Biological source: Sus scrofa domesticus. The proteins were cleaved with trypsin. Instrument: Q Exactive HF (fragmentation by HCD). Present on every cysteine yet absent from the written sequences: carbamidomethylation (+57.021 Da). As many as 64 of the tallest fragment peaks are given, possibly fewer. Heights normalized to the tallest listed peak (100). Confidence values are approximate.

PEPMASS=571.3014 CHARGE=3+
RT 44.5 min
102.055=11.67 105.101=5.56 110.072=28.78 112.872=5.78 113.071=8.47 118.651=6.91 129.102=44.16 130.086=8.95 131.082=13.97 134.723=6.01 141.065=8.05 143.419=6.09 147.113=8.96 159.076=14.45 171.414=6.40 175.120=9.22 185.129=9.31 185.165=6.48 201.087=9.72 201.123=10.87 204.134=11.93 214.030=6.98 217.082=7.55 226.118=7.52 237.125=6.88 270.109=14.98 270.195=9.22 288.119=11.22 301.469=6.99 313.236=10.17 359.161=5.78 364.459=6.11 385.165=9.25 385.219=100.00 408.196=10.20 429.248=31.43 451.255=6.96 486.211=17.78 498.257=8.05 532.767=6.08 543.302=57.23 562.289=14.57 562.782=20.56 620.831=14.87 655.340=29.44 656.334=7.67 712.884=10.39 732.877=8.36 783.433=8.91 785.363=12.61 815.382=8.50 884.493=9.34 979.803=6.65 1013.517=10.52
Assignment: ASEALVQETKPEPQGK - near certain, 99%
Modified residues: none
Precursor mass error: +2.1 ppm
Share of listed intensity explained: 42%
Bond coverage: 11 of 15
Observed mass: 1710.882 Da
Fragment matches: 102.055 = imm E, 129.102 = y1-H2O, 130.086 = y1-NH3, 131.082 = a2, 141.065 = b2-H2O, 147.113 = y1, 159.076 = b2, 204.134 = y2, 270.109 = b3-H2O, 288.119 = b3, 359.161 = b4, 429.248 = y4, 498.257 = y9-H2O++, 562.289 = y10-H2O++, 562.782 = y10-NH3++, 620.831 = y11++, 655.340 = y6, 712.884 = y13++, 783.433 = y7, 884.493 = y8, 1013.517 = y9